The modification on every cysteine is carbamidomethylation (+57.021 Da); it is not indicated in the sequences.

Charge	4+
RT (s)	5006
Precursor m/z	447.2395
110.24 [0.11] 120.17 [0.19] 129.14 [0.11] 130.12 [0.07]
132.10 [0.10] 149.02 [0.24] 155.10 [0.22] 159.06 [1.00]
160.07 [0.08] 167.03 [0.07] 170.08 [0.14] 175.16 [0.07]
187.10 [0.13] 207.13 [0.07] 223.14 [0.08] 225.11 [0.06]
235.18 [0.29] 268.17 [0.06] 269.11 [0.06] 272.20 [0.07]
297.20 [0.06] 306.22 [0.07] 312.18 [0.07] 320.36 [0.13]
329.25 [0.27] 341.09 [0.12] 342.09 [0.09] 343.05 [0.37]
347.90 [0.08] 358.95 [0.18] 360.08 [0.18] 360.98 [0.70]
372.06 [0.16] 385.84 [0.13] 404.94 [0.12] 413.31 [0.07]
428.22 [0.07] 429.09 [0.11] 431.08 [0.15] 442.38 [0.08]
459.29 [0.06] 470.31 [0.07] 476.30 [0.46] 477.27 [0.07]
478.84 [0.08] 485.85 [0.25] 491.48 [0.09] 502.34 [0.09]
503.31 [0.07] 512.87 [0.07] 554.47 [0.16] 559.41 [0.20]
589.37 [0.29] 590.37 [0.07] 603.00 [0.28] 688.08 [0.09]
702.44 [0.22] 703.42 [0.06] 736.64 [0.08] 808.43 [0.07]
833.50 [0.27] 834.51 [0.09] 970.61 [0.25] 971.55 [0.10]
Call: GAWPGIPHHMILFGPR 99%
Elemental formula: C85H124N24O17S | Theoretical neutral mass: 1784.9297 Da | Mass error: -0.5 ppm | Share of listed intensity explained: 47% | Backbone bonds with an ion: 13 of 15 | Observed mass: 1784.929 Da
Ions assigned: 110.24 imm. H, 120.17 imm. F, 129.14 b2, 159.06 imm. W, 175.16 y1, 272.20 y2, 297.20 b3-H2O, 312.18 y3-NH3, 329.25 y3, 476.30 y4, 485.85 y8++, 491.48 y13+++, 554.47 y9++, 589.37 y5, 603.00 y10++, 688.08 y12++, 702.44 y6, 703.42 y6 13C, 736.64 y13++, 833.50 y7, 834.51 y7 13C, 970.61 y8, 971.55 y8 13C

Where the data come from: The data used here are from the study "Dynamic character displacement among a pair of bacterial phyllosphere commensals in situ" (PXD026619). The study's record names Rhizobium sp. Leaf68 and Sphingomonas sp. Leaf257. Proteolytic enzyme: trypsin. Instrument: Orbitrap Fusion; fragmentation: HCD. Low-resolution MS/MS; allow 0.5 m/z on fragment masses.